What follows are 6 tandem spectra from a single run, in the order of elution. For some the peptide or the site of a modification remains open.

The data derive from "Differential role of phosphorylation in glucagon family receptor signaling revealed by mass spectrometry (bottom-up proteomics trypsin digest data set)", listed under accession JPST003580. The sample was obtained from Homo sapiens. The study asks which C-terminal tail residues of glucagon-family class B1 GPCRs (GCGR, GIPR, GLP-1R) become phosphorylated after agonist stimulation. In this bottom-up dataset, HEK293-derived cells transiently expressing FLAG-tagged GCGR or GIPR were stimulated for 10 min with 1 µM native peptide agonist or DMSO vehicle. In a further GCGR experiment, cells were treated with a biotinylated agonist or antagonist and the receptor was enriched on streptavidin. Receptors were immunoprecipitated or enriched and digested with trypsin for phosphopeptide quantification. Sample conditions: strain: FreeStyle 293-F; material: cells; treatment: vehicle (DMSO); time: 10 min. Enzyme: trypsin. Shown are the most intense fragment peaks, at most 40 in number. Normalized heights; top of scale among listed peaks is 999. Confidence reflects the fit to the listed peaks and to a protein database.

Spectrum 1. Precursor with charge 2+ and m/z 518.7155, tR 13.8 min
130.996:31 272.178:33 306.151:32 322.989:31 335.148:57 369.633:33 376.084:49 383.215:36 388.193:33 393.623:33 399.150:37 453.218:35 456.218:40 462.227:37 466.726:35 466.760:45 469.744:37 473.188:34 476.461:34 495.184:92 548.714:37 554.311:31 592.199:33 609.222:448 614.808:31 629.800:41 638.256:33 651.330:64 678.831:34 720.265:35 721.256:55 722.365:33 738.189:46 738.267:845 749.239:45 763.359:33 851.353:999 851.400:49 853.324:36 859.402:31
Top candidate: [Carbamidomethyl]-GAIENC[Carbamidomethyl]C[Carbamidomethyl]R (prob. 0.70)
Precursor neutral mass: 1035.416 Da
Marked peaks: [(335.148, "y2+"), (369.633, "y5++"), (495.184, "y3+"), (592.199, "y4-NH3+"), (609.222, "y4+"), (720.265, "y5-H2O+"), (738.267, "y5+"), (851.353, "y6+")]

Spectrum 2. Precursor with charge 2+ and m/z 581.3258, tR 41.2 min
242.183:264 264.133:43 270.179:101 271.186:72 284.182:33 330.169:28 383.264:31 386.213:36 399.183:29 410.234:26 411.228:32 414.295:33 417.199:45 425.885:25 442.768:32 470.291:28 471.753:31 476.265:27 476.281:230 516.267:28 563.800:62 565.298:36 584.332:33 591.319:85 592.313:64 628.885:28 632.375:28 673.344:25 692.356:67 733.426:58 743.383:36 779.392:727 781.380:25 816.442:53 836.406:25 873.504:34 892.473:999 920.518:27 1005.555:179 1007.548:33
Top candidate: [Carbamidomethyl]-VLISTDLTSR (prob. 0.85)
Calculated monoisotopic mass: 1160.6401 Da; Share of listed intensity explained: 70%; Protein's organism: Homo sapiens; Precursor neutral mass: 1160.637 Da
Marked peaks: [(242.183, "a2+"), (270.179, "b2+"), (383.264, "b3+"), (417.199, "int ISTD"), (470.291, "b4+"), (476.281, "y4+"), (692.356, "y6+"), (779.392, "y7+"), (892.473, "y8+"), (1005.555, "y9+")]

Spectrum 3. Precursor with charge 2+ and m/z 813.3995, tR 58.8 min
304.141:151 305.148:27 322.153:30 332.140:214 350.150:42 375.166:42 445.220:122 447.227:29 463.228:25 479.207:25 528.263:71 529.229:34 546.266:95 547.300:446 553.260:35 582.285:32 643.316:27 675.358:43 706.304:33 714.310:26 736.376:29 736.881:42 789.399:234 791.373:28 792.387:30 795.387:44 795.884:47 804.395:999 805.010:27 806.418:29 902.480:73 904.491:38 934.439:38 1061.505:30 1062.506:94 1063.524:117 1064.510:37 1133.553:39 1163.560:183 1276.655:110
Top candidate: W[Oxidation]FLTC[Carbamidomethyl]INQPQFR (prob. 0.75)
Precursor neutral mass: 1624.784 Da
Marked peaks: [(322.153, "a2+"), (332.140, "b2-H2O+"), (350.150, "b2+"), (445.220, "b3-H2O+"), (463.228, "b3+"), (546.266, "b4-H2O+"), (547.300, "y4+"), (582.285, "y9++"), (675.358, "y5+"), (706.304, "b5-H2O+"), (789.399, "y6+"), (804.395, "parent-H2O++"), (902.480, "y7+"), (1061.505, "b8-H2O+"), (1062.506, "y8+"), (1163.560, "y9+"), (1276.655, "y10+")]

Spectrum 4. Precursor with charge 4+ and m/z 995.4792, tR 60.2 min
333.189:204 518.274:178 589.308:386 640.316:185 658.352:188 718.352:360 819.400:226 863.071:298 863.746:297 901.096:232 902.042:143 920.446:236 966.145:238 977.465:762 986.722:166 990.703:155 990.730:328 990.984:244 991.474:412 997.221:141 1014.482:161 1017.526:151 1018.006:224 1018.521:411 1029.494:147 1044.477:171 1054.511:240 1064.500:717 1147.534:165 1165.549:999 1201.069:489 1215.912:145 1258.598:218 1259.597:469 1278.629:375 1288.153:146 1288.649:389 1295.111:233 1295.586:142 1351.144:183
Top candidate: NAHSATTWSGQYVGGAEARIN[Deamidated]TQWLLTSGTTEANAWK (prob. 0.25); else NAHSATTWSGQYVGGAEARINTQWLLTSGTTEANAWK picked at isotope +1 (prob. 0.20); else N[Deamidated]AHSATTWSGQYVGGAEARINTQWLLTSGTTEANAWK (prob. 0.10); else NAHSATTWSGQYVGGAEARINTQ[Deamidated]WLLTSGTTEANAWK (prob. 0.10)
Precursor neutral mass: 3977.888 Da
Marked peaks for the first candidate: [(333.189, "y2+"), (518.274, "y4+"), (589.308, "y5+"), (718.352, "y6+"), (819.400, "y7+"), (901.096, "b25+++"), (920.446, "y8+"), (977.465, "y9+"), (990.984, "parent-H2O++++"), (1018.006, "y18++"), (1029.494, "b20++"), (1064.500, "y10+"), (1147.534, "y11-H2O+"), (1165.549, "y11+"), (1278.629, "y12+"), (1288.649, "y24++"), (1351.144, "b25++")]

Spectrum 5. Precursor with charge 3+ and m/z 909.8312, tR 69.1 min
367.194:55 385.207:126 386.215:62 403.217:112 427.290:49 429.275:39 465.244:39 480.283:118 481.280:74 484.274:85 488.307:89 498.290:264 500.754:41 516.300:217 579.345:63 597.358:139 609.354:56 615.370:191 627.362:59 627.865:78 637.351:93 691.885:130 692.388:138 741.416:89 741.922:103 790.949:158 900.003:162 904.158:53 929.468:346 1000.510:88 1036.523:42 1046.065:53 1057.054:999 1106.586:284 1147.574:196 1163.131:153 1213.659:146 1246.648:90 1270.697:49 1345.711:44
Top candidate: STLTLVPLLGVHEVVFAPVTEEQAR and a sodium ion in place of a proton (+21.982 Da), position not fixed by the fragments (prob. 0.40)
Precursor neutral mass: 2726.472 Da
Marked peaks: [(385.207, "b4-H2O+"), (403.217, "b4+"), (427.290, "int LTLV"), (465.244, "y8++"), (488.307, "a5+"), (498.290, "b5-H2O+"), (500.754, "y9++"), (516.300, "b5+"), (597.358, "b6-H2O+"), (615.370, "b6+"), (691.885, "b13++"), (692.388, "b13++ isotope"), (741.416, "b14++"), (741.922, "b14++ isotope"), (790.949, "b15++"), (900.003, "b17++"), (904.158, "parent-NH3+++"), (929.468, "y8+"), (1000.510, "y9+"), (1057.054, "y19++"), (1106.586, "y20++"), (1147.574, "y10+"), (1163.131, "y21++"), (1213.659, "y22++"), (1246.648, "y11+"), (1345.711, "y12+")]

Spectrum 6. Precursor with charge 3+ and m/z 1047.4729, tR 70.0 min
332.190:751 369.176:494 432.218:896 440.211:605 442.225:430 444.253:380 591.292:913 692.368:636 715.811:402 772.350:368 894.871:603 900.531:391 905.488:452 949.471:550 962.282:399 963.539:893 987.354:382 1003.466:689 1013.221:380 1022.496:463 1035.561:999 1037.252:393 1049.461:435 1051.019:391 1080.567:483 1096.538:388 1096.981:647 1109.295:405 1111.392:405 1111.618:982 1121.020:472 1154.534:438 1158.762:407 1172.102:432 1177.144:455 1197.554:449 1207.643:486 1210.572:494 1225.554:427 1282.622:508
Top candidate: [Carbamidomethyl]-FTLDC[Carbamidomethyl]THPVEDGIMDAANFEQFLQER (prob. 0.35)
Precursor neutral mass: 3139.397 Da
Marked peaks: [(432.218, "y3+"), (692.368, "y5+"), (894.871, "b15++"), (949.471, "y7+"), (1096.538, "y8+"), (1210.572, "y9+")]